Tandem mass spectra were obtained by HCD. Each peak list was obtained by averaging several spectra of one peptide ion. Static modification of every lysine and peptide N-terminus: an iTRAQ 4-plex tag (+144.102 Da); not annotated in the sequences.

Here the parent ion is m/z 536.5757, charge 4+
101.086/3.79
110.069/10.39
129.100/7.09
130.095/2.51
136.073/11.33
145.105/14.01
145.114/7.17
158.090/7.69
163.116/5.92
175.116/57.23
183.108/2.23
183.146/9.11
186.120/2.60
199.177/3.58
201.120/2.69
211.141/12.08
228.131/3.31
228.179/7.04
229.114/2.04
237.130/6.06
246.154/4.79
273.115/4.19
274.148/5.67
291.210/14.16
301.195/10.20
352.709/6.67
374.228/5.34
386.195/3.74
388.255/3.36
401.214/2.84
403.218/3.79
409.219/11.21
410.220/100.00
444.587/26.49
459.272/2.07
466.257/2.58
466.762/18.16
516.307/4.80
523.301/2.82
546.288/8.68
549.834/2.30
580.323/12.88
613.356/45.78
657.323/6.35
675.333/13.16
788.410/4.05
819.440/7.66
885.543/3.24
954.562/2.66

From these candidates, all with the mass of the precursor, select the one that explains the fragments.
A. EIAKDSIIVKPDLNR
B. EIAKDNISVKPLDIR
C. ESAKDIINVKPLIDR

C, i.e. ESAKDIINVKPLIDR.

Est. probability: 99%
Labelled peaks:
ion	m/z
intact tag	145.105
y1-NH3	158.090
y1	175.116
int PL-CO	183.146
int DI-CO	201.120
int PL	211.141
int IN	228.131
int DI	229.114
a1	246.154
y2-NH3	273.115
b1	274.148
b4^2+	352.709
y3-NH3	386.195
b5-H2O^2+	401.214
y3	403.218
b5^2+	410.220
b6^2+	466.762
y4	516.307
b7^2+	523.301
int SAKD	546.288
y8^2+	549.834
b8^2+	580.323
y5	613.356
b5	819.440
y6	885.543